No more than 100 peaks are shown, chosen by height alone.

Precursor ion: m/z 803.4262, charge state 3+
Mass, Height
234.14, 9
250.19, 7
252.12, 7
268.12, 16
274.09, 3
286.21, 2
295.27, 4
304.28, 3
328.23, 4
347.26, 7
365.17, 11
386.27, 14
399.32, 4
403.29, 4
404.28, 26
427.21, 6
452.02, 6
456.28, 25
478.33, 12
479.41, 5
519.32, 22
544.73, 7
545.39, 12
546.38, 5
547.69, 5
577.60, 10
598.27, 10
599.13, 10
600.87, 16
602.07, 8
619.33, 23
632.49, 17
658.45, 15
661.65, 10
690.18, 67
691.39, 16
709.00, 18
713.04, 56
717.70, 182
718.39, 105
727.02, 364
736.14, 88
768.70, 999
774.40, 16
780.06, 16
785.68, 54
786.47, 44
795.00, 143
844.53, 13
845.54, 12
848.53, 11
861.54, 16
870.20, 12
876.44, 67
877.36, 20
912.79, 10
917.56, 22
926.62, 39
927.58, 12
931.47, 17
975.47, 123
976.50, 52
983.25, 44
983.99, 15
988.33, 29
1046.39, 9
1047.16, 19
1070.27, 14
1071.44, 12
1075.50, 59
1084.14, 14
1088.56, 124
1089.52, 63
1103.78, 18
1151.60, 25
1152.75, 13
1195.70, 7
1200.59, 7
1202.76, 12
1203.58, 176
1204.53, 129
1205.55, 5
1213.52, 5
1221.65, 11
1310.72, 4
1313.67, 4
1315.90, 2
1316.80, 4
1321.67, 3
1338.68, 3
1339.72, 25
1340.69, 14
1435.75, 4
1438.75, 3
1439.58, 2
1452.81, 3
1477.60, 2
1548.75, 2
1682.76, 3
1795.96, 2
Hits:
- AMLQLLQDK(+57.02)DTYSWLLKER (25%)
- AMLQLLQDKD(+57.02)TYSWLLKER (5%)
- AMLQLLQD(+57.02)KDTYSWLLKER (5%)
Same sequence; the site is what is uncertain.
Measured neutral mass: 2407.257 Da
Matched peaks (top candidate): 736.14 [y17^3+], 917.56 [y14-H2O^2+], 926.62 [y14^2+], 983.25 [y15^2+]

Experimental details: The analysed material came from Homo sapiens. Conditions of this sample: strain: 293T; material: cell lysate; extract: streptavidin affinity purification. Digestion of the proteins employed trypsin. The spectra were recorded on LTQ Orbitrap Velos. Fragment tolerance: 0.5 m/z.